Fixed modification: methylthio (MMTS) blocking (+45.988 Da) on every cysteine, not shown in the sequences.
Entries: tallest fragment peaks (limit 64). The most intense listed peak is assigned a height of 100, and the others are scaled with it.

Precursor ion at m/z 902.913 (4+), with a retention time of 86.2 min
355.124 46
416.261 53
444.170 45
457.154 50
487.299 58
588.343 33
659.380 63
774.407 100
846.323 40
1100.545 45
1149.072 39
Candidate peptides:
  EDQAPDEDEEGPPPAMPARPTATTETTDATAAAVR (possible)
Measured neutral mass: 3607.623 Da
Ion assignments:
355.124  b3-H2O
416.261  y4
444.170  b4
457.154  int PDED
487.299  y5
588.343  y6
659.380  y7
774.407  y8
1100.545  y22++
1149.072  y23++

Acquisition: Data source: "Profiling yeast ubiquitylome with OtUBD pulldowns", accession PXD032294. The sample was sourced from Saccharomyces cerevisiae. Sample details: material: whole cell lysate, affinity pulldown eluate; medium: YPD; time: mid-exponential phase. Cleavage enzyme: trypsin. The mass spectrometer was Q Exactive.